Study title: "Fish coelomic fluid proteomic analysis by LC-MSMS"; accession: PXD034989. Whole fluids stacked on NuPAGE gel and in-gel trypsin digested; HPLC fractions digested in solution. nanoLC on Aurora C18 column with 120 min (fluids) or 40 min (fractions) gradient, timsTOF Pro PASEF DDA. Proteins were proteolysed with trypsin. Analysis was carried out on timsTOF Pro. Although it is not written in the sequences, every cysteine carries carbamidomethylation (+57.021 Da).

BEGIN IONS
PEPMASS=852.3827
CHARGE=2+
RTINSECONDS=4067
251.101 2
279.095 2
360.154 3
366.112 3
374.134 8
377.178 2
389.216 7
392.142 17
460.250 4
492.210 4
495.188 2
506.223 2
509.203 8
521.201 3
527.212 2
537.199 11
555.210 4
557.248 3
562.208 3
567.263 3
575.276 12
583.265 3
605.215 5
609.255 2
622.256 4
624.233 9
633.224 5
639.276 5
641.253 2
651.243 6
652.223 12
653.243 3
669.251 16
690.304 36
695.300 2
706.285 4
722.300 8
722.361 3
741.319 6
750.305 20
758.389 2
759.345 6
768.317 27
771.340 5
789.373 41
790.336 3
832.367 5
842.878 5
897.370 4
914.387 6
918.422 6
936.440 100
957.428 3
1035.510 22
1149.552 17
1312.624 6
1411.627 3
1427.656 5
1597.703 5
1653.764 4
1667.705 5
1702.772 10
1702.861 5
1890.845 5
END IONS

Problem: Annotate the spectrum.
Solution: 389.216: y3 +NQK | 460.250: y4 +A | 575.276: y5 +D | 690.304: y6 +D | 789.373: y7 +V | 936.440: y8 +F | 1035.510: y9 +V | 1149.552: y10 +N | 1312.624: y11 +Y | 1427.656: y12 +D | 392.142: b3 +EFD | 555.210: b4 +Y | 669.251: b5 +N | 768.317: b6 +V | 918.422: y8-H2O | 374.134: b3-H2O | 537.199: b4-H2O | 651.243: b5-H2O | 652.223: b5-NH3 | 750.305: b6-H2O | 897.370: b7-H2O | 527.212: a4 | 641.253: a5 | 492.210: int DYNV

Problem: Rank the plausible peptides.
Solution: EFDYNVFVDDANQK (confident)

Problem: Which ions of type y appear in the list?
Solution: y3, y4, y5, y6, y7, y8, y9, y10, y11 and y12.

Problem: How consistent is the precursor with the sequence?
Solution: The m/z should be 852.3810 in theory, so the error is +2.0 ppm.